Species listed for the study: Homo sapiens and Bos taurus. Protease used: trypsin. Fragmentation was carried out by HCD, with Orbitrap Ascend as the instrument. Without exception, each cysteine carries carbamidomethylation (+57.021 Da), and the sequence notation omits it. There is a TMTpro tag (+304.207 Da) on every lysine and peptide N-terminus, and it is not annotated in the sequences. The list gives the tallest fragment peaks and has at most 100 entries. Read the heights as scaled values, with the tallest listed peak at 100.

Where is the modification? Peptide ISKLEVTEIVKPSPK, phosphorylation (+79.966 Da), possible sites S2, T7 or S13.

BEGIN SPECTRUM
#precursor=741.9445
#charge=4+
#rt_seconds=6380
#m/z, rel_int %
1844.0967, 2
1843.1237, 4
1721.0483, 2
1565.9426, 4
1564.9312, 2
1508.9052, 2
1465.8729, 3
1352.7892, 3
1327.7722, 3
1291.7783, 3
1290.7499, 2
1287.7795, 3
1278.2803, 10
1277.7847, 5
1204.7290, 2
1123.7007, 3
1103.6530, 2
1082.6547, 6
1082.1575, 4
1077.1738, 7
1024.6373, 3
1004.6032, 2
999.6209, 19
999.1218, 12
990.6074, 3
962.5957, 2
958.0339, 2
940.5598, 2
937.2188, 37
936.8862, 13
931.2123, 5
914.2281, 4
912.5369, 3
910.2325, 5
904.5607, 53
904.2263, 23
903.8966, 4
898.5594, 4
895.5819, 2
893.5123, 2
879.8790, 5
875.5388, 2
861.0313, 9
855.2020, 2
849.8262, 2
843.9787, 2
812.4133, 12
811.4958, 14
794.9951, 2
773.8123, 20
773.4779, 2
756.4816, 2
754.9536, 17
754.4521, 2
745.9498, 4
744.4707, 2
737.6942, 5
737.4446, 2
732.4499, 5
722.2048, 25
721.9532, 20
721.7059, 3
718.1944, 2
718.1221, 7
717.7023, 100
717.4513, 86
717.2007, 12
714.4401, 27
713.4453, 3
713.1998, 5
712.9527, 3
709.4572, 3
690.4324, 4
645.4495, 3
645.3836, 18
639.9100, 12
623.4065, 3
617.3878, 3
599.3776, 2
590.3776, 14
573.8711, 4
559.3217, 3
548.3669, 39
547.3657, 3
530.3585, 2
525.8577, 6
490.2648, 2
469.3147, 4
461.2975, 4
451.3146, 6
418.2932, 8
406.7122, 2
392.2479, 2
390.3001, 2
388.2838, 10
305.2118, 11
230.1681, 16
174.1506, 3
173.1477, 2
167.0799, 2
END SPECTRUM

Ion(s) b8^2+ at 754.9536, b9^2+ at 811.4958 and y4 at 812.4133: match for S13, no match for T7. Evidence: b5^2+ at 590.3776, b8^2+ at 754.9536 and b9^2+ at 811.4958. Fits S13. Does not fit S2. Modified at S13: ISKLEVTEIVKPS(ph)PK.

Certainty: firm, 99%
Explained peaks: 717.7023 is parent-H3PO4^4+ 13C | 717.4513 is parent-H3PO4^4+ | 548.3669 is y2 | 714.4401 is y4-H3PO4 | 754.9536 is b8^2+ | 811.4958 is b9^2+ | 590.3776 is b5^2+ | 639.9100 is b6^2+ | 812.4133 is y4 | 305.2118 is whole tag | 861.0313 is b10^2+ | 418.2932 is b1 | 1077.1738 is b11^2+ | 451.3146 is y1 | 525.8577 is b4^2+ | 737.6942 is parent-NH3^4+ | 745.9498 is b8-H2O^2+ | 469.3147 is b3^2+ | 690.4324 is b7^2+ | 573.8711 is y5-H3PO4^2+ | 617.3878 is y3-H3PO4 | 623.4065 is y6-H3PO4^2+ | 737.4446 is parent-H2O^4+ | 406.7122 is y4^2+ | 530.3585 is y2-H2O | 1508.9052 is b8 | 958.0339 is y11^2+ | 849.8262 is y14^3+ | 744.4707 is y8-H3PO4^2+ | 794.9951 is y9-H3PO4^2+ | 390.3001 is a1 | 1721.0483 is b10 | 843.9787 is y9^2+ | 893.5123 is y10^2+